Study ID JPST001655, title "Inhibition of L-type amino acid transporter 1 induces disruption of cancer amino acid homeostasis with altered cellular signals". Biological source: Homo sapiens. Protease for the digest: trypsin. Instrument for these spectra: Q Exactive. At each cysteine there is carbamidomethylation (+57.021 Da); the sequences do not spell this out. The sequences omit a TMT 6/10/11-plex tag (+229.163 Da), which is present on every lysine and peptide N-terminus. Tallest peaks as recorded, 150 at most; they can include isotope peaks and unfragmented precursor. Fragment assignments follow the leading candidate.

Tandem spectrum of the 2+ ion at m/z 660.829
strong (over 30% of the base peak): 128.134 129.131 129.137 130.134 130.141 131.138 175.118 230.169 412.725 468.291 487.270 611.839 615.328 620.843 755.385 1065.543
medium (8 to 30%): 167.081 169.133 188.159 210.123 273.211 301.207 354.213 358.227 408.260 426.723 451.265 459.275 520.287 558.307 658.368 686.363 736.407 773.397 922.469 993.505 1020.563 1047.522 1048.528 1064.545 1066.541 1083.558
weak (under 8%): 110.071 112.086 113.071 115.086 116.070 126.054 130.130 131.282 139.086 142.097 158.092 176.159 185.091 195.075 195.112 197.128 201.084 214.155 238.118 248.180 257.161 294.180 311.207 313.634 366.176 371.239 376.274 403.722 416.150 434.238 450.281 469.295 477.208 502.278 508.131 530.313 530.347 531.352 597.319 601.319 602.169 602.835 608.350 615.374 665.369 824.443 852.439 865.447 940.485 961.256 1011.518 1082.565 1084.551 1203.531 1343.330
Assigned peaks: 175.12 -> y1 +R | 371.24 -> y3 +PV | 468.29 -> y4 +P | 301.21 -> b1 +A | 358.23 -> b2 +G | 487.27 -> b3 +E | 558.31 -> b4 +A | 615.33 -> b5 +G | 686.36 -> b6 +A | 158.09 -> y1-NH3 | 257.16 -> y2-NH3 | 354.21 -> y3-NH3 | 450.28 -> y4-H2O | 451.27 -> y4-NH3 | 608.35 -> y6-H3PO4 | 665.37 -> y7-H3PO4 | 736.41 -> y8-H3PO4 | 865.45 -> y9-H3PO4 | 922.47 -> y10-H3PO4 | 597.32 -> b5-H2O | 755.39 -> b7-H3PO4 | 852.44 -> b8-H3PO4 | 273.21 -> a1 | 459.28 -> a3 | 530.31 -> a4 | 658.37 -> a6 | 611.84 -> precursor-H3PO4++ | 169.13 -> internal-PV-CO | 195.11 -> internal-PP | 197.13 -> internal-PV | 294.18 -> internal-PPV | 112.09 -> immonium R-NH3 | 230.17 -> tag ion | 128.13 -> reporter | 129.13 -> reporter | 129.14 -> reporter | 130.13 -> reporter | 130.13 -> reporter | 130.14 -> reporter | 131.14 -> reporter | 469.30 -> y4 13C
Likeliest peptide: AGEAGAS(ph)PPVR - 0.99
Formula: C50[13C]4H91N15[15N]O20P; Calculated monoisotopic mass: 1319.6438 Da; Cleavages seen: 9 of 10; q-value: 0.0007; Organism: Homo sapiens; Precursor neutral mass: 1319.643 Da; Order taken from the database: P9-V10